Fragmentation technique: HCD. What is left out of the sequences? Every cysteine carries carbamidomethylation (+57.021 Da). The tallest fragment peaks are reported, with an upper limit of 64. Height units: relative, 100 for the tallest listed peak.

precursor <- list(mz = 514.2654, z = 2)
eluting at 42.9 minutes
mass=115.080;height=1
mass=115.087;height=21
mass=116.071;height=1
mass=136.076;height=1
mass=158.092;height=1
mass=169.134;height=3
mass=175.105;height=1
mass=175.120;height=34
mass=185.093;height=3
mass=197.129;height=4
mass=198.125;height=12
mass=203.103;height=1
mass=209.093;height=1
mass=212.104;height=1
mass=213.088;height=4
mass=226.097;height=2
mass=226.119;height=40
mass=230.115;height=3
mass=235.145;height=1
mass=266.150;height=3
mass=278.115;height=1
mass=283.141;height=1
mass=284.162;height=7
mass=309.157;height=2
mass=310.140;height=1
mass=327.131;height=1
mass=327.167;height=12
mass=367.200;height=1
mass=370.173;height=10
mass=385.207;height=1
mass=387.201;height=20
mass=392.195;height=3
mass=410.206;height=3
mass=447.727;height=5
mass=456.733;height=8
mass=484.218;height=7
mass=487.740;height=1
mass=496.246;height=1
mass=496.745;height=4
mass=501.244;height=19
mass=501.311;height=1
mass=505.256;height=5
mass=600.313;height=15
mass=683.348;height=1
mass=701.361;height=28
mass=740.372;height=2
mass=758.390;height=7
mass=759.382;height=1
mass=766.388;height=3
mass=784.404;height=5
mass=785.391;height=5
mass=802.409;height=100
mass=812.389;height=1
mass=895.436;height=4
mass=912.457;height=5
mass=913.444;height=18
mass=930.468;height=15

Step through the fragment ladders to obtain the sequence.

Precursor neutral mass is 1026.516 Da (m/z 514.2654, charge state 2+).

For the y series, read from the C-terminus and start from water plus a proton (19.018):
y1 175.120: +156.102 = R
y3 387.201: +212.081 = a gap consistent with D + P
y4 501.244: +114.043 = N
y5 600.313: +99.069 = V
y6 701.361: +101.048 = T
y7 802.409: +101.048 = T
y8 930.468: +128.059 = Q
Step from the final y ion to the whole peptide (MH+): 97.06 = P

The b-ion series, read from the N-terminus, with a start of 1.007 (one proton):
b2 226.119: +225.112 = a gap consistent with P + Q
b3 327.167: +101.048 = T

Partial sequence: PQTTVN[212.081 Da]R.

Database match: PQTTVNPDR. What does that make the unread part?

212.081 = PD (calculated 212.080)
Total: 1026.509 Da calculated, 1026.516 Da from the precursor.

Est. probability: 99%
Assigned peaks: 158.092 -> y1-NH3 | 175.120 -> y1 | 185.093 -> int. PD-CO | 198.125 -> a2 | 203.103 -> int. TT | 209.093 -> b2-NH3 | 212.104 -> int. NP | 213.088 -> int. PD | 226.119 -> b2 | 230.115 -> int. QT | 309.157 -> b3-H2O | 310.140 -> b3-NH3 | 327.131 -> int. NPD | 327.167 -> b3 | 370.173 -> y3-NH3 | 387.201 -> y3 | 410.206 -> b4-H2O | 456.733 -> y8-H2O++ | 484.218 -> y4-NH3 | 501.244 -> y4 | 505.256 -> p-H2O++ | 600.313 -> y5 | 683.348 -> y6-H2O | 701.361 -> y6 | 784.404 -> y7-H2O | 802.409 -> y7 | 912.457 -> y8-H2O | 913.444 -> y8-NH3 | 930.468 -> y8